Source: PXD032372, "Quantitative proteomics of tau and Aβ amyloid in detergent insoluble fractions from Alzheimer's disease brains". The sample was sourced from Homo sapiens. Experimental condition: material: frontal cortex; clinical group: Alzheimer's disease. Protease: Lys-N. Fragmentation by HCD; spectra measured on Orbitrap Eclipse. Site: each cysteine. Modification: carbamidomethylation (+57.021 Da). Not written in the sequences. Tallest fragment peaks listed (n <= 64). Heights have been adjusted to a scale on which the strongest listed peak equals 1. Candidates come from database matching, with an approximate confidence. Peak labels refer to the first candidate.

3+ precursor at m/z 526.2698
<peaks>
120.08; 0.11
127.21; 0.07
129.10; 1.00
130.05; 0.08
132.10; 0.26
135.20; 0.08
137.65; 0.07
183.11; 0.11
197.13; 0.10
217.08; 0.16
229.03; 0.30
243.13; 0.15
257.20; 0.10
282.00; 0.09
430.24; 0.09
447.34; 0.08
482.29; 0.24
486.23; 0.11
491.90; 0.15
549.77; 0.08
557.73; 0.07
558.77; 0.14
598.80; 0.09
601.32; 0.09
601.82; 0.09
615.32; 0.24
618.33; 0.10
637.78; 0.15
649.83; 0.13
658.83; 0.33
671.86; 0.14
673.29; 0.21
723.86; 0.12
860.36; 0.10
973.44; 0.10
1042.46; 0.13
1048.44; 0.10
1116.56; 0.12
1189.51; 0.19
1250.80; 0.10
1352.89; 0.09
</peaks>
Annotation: 129.10 b2++ | 658.83 b11++ | 132.10 y1 | 615.32 b10++ | 217.08 internal-ES | 243.13 y2-H2O | 558.77 b9++ | 649.83 b11-H2O++ | 257.20 b2 | 549.77 b9-H2O++
Best hit: KKPTRECESLSEL - probable, 90%
Modifications: only the fixed ones | Elemental formula: C65H113N19O24S | Calculated mass: 1575.7927 Da | Error: -3.2 ppm | Source protein: Calcium/calmodulin-dependent protein kinase kinase 2 (CAMKK2, Q96RR4) | Observed mass: 1575.788 Da | Order taken from the database: P3-S9